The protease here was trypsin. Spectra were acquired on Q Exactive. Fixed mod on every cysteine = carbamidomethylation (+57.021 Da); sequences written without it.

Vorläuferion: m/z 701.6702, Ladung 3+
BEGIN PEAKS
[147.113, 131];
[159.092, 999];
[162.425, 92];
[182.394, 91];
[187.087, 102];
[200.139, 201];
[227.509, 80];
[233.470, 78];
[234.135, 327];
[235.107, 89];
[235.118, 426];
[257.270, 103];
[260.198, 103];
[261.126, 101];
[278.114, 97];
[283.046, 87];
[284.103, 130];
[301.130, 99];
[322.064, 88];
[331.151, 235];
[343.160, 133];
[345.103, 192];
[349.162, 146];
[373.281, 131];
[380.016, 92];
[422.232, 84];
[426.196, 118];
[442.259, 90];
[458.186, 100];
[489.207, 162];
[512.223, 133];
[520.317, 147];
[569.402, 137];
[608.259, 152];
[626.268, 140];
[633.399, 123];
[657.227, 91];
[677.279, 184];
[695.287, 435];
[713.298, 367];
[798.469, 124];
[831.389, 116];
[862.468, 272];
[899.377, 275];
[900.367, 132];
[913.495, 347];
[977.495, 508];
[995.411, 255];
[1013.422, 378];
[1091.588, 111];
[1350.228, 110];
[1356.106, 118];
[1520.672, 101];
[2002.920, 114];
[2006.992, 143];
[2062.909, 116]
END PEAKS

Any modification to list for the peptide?
Yes; oxidation on M14.

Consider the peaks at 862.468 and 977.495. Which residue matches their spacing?
A residue mass of 115.027, that of aspartate (D), matches the observed gap of 115.027.

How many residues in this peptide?
It contains 17 residues.

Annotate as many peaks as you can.
147.113 = y1, 159.092 = imm(W), 235.118 = b2, 260.198 = y2, 261.126 = int IM(+15.99), 278.114 = int NY, 301.130 = int WN, 331.151 = b3-H2O, 343.160 = int NID, 345.103 = int DND, 349.162 = b3, 373.281 = y3, 458.186 = int IDND, 489.207 = int PNYN, 512.223 = b4, 520.317 = y4, 569.402 = y5-CH4SO, 608.259 = b5-H2O, 626.268 = b5, 633.399 = y5, 695.287 = b6-H2O, 713.298 = b6, 798.469 = y7-CH4SO, 862.468 = y7, 899.377 = b7, 913.495 = y8-CH4SO, 977.495 = y8, 995.411 = b8-H2O, 1013.422 = b8

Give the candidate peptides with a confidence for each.
HPNYNSWNIDNDIM(+15.99)LIK
Estimated confidence: high, 99%
Not ruled out: none

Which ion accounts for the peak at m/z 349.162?
m/z 349.162 is labelled b3, which refers to the first 3 residues (HPN), charge 1+.

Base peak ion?
Identity of m/z 159.092: imm(W) - the immonium ion of tryptophan.

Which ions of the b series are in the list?
b2, b3, b4, b5, b6, b7 and b8.